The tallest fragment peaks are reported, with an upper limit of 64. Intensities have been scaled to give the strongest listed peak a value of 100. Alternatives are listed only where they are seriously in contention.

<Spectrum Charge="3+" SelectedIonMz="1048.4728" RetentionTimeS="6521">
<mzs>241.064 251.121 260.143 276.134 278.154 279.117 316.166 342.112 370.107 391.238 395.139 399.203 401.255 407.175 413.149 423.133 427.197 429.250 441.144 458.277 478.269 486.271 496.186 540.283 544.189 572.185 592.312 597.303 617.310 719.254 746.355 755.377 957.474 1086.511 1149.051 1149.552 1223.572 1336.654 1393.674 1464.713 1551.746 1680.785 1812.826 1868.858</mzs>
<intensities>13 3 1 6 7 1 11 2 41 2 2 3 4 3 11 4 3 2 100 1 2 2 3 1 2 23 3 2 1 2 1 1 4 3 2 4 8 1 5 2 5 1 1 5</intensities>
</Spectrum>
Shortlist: {"C(+39.99)PEAMFQPAFLGMESAGIHETTYNSIMK": "75%"}
Fragment assignments:
  278.15 y2
  391.24 y3
  478.27 y4
  592.31 y5
  755.38 y6
  957.47 y8
  1086.51 y9
  1223.57 y10
  1336.65 y11
  1393.67 y12
  1464.71 y13
  1551.75 y14
  1680.79 y15
  1868.86 y17
  1149.05 y21²⁺
  241.06 b2
  370.11 b3
  441.14 b4
  572.19 b5
  719.25 b6
  260.14 y2-H2O
  423.13 b4-H2O
  342.11 a3
  413.15 a4
  544.19 a5
  251.12 internal MF-CO
  276.13 internal FQ
  279.12 internal MF
  316.17 internal PAF
  407.18 internal MFQ
  429.25 internal PAFL
  486.27 internal PAFLG
  617.31 internal PAFLGM
  1149.55 y21²⁺ M+1

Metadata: Enzyme used for proteolysis: trypsin. Note that the instrument was Q Exactive.